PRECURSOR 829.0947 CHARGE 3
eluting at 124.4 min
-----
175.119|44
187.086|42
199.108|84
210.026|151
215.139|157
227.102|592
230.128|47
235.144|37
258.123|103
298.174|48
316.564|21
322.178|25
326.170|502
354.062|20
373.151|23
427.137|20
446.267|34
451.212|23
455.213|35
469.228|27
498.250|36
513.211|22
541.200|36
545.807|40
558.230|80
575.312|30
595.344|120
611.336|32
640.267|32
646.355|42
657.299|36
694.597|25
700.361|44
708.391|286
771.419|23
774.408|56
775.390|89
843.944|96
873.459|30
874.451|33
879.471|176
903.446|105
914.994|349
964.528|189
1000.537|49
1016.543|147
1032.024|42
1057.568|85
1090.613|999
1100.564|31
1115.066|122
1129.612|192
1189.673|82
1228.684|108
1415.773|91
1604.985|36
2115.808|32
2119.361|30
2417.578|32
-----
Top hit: AWDNAVAAGTDGKVILQEAELSAR
ID confidence: 98%
Mods: none | Calculated mass: 2484.2609 Da | Error: +0.6 ppm | Share of listed intensity explained: 32% | Backbone bonds with an ion: 15 of 23 | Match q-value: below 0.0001 | Protein's organism: Caenorhabditis elegans | Neutral mass: 2484.262 Da | Order not fixed by the main ion series: A1-W2, N4-A5, G9-K13, L21-A23
Annotated peaks:
ion	m/z
y1	175.119
a2	230.128
b2	258.123
b3	373.151
y4	446.267
b5-NH3	541.200
b5	558.230
y5	575.312
b6-NH3	640.267
y6	646.355
b6	657.299
y7	775.390
y16^2	843.944
y17^2	879.471
y8	903.446
y18^2	914.994
y19^2	964.528
y9	1016.543
y10	1129.612
y11	1228.684

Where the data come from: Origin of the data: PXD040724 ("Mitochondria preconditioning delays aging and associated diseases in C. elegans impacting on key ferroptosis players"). Sample organism: Caenorhabditis elegans. Sample conditions: material: whole worms; extract: tryptic digest of worm lysate. Protease used: trypsin. MS/MS acquired on Q Exactive.